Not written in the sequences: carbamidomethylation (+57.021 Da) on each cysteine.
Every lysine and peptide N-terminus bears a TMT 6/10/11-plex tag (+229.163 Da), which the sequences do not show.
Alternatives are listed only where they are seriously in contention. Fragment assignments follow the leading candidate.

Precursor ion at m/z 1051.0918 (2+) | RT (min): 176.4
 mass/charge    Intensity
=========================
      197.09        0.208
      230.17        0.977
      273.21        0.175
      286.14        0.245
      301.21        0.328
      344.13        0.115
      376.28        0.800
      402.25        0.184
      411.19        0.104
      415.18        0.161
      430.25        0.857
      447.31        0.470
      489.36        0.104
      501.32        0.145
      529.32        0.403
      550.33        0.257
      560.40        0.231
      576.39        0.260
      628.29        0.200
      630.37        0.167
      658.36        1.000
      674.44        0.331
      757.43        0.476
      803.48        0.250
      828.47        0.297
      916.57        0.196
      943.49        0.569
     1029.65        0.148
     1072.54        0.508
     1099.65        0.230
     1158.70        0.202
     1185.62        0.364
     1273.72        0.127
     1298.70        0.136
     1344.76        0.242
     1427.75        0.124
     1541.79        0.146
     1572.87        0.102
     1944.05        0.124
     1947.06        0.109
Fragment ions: intact tag at 230.17; a1 at 273.21; int(VAD) at 286.14; b1 at 301.21; y1 at 376.28; a2 at 402.25; int(EVAD) at 415.18; b2 at 430.25; y2 at 447.31; a3 at 501.32; b3 at 529.32; y3 at 560.40; a4 at 630.37; b4 at 658.36; y4 at 674.44; b5 at 757.43; y5 at 803.48; b6 at 828.47; y6 at 916.57; b7 at 943.49; y7 at 1029.65; b8 at 1072.54; y8 at 1158.70; b9 at 1185.62; y9 at 1273.72; b10 at 1298.70; y10 at 1344.76; b11 at 1427.75; b12 at 1541.79; y12 at 1572.87
Interpretation: AEVEVADELLENLAK
Confidence: 99%
Not ruled out: -
Mods: only the fixed ones | Elemental formula: C87[13C]8H159N19[15N]2O31 | Backbone bonds with an ion: 14 of 14 | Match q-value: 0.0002 | Protein match: Golgi to ER traffic protein 4 homolog (GET4, Q7L5D6) | Organism: Homo sapiens | Observed mass: 2100.169 Da

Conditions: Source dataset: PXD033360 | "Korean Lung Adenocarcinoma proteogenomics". Species sampled: Homo sapiens. The sample: material: lung tissue; clinical group: never-smoker lung adenocarcinoma without EGFR or ALK alteration; extract: tryptic peptides, high-pH reversed-phase fraction, global proteome; fraction: 3. Protease: trypsin. Which instrument and fragmentation? Q Exactive and HCD.